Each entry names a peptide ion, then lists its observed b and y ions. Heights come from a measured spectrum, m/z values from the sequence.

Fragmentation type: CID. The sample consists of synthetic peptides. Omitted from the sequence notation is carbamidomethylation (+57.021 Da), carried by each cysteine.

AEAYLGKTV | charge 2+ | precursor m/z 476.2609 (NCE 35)
m/z=201.087, height=50, assignment=b2
m/z=219.134, height=22, assignment=y2
m/z=259.171, height=1, assignment=y5^2+
m/z=272.124, height=25, assignment=b3
m/z=340.703, height=1, assignment=y6^2+
m/z=347.229, height=8, assignment=y3
m/z=367.198, height=2, assignment=b7^2+
m/z=376.221, height=6, assignment=y7^2+
m/z=404.250, height=100, assignment=y4
m/z=417.721, height=25, assignment=b8^2+
m/z=435.187, height=30, assignment=b4
m/z=440.742, height=5, assignment=y8^2+
m/z=517.334, height=57, assignment=y5
m/z=548.271, height=65, assignment=b5
m/z=605.293, height=9, assignment=b6
m/z=680.398, height=42, assignment=y6
m/z=733.388, height=42, assignment=b7
m/z=751.435, height=90, assignment=y7
m/z=834.436, height=50, assignment=b8
m/z=880.477, height=1, assignment=y8

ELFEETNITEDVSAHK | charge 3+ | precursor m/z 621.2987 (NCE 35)
m/z=221.624, height=1, assignment=y4^2+
m/z=243.134, height=3, assignment=b2
m/z=271.158, height=1, assignment=y5^2+
m/z=284.172, height=1, assignment=y2
m/z=328.672, height=1, assignment=y6^2+
m/z=355.209, height=1, assignment=y3
m/z=390.202, height=1, assignment=b3
m/z=393.193, height=1, assignment=y7^2+
m/z=442.241, height=1, assignment=y4
m/z=443.717, height=2, assignment=y8^2+
m/z=500.259, height=1, assignment=y9^2+
m/z=519.245, height=1, assignment=b4
m/z=557.280, height=14, assignment=y10^2+
m/z=607.804, height=63, assignment=y11^2+
m/z=648.288, height=1, assignment=b5
m/z=656.336, height=1, assignment=y6
m/z=672.326, height=95, assignment=y12^2+
m/z=736.847, height=100, assignment=y13^2+
m/z=749.335, height=1, assignment=b6
m/z=785.379, height=1, assignment=y7
m/z=810.381, height=64, assignment=y14^2+
m/z=858.392, height=1, assignment=b15^2+
m/z=863.378, height=1, assignment=b7
m/z=886.427, height=1, assignment=y8
m/z=976.462, height=1, assignment=b8
m/z=999.511, height=1, assignment=y9
m/z=1321.579, height=1, assignment=b11

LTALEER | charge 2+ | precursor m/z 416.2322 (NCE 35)
m/z=175.119, height=3, assignment=y1
m/z=215.139, height=34, assignment=b2
m/z=286.176, height=3, assignment=b3
m/z=304.162, height=8, assignment=y2
m/z=309.166, height=3, assignment=y5^2+
m/z=359.690, height=2, assignment=y6^2+
m/z=399.260, height=10, assignment=b4
m/z=433.204, height=17, assignment=y3
m/z=528.303, height=4, assignment=b5
m/z=546.288, height=18, assignment=y4
m/z=617.325, height=100, assignment=y5
m/z=657.345, height=1, assignment=b6
m/z=718.373, height=9, assignment=y6